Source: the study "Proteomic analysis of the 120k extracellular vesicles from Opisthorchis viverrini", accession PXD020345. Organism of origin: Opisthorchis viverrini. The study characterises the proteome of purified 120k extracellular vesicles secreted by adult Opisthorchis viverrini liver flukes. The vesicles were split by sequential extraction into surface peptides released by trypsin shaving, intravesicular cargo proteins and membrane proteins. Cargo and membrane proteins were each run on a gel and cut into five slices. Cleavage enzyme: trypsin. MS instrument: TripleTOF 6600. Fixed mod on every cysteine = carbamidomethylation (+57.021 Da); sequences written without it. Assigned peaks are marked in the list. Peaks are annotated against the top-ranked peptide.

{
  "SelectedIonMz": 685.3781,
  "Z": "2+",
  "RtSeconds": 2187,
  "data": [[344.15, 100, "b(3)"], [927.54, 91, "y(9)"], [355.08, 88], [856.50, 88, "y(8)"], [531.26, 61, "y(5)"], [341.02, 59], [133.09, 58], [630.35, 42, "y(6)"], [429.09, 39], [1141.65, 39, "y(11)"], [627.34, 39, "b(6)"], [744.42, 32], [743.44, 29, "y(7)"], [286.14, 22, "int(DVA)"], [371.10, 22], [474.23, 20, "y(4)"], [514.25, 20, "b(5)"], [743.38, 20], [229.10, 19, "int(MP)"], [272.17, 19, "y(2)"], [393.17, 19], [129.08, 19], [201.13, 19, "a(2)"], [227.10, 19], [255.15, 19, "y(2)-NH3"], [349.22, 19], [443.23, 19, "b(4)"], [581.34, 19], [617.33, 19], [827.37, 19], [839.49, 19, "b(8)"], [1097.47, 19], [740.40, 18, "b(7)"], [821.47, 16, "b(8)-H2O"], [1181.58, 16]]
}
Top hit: DIDVALLVGAMPR
Probability: 99%
Precursor mass error: -1.4 ppm; Intensity explained: 59%; Cleavages seen: 9 of 12; Neutral mass: 1368.742 Da; Order not fixed by the main ion series: D1-I2, A10-M11, P12-R13